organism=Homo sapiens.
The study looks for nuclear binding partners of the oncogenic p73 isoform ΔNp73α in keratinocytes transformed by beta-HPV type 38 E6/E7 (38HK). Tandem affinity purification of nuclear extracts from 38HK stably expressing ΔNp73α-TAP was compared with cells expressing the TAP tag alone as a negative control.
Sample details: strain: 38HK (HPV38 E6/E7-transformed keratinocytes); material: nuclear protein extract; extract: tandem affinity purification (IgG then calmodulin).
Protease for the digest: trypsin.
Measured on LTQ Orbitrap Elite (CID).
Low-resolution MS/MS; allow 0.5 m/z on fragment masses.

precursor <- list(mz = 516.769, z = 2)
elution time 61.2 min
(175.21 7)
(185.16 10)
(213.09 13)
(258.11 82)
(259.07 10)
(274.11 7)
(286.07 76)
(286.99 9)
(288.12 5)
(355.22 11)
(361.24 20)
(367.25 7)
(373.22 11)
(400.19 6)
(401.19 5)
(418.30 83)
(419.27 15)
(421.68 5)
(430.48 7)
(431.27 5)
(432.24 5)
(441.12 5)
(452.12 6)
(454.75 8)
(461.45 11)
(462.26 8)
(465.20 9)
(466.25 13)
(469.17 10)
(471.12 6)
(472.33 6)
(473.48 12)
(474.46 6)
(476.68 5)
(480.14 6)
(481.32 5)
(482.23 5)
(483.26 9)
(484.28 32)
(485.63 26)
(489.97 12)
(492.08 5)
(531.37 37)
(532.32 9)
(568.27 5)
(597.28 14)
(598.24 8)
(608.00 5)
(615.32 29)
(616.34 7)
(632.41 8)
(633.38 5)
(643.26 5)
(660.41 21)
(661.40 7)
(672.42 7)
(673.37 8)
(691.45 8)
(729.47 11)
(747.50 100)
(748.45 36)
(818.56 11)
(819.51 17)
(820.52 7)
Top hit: [Carbamidomethyl]-DLSELGSVR
Confidence in the match: moderate
Alternative assignments: D[Carbamidomethyl]LSELGSVR (very low)
Localization is not certain.
Species: Homo sapiens
Observed mass: 1031.523 Da
Identified fragments, taking the likeliest candidate:
* 175.21 = y1
* 258.11 = a2
* 274.11 = y2
* 286.07 = b2
* 355.22 = b3-18
* 361.24 = y3
* 373.22 = b3
* 400.19 = y4-18
* 418.30 = y4
* 419.27 = y4 isotope
* 484.28 = b4-18
* 531.37 = y5
* 532.32 = y5 isotope
* 597.28 = b5-18
* 615.32 = b5
* 616.34 = b5 isotope
* 660.41 = y6
* 661.40 = y6 isotope
* 672.42 = b6
* 729.47 = y7-18
* 747.50 = y7
* 748.45 = y7 isotope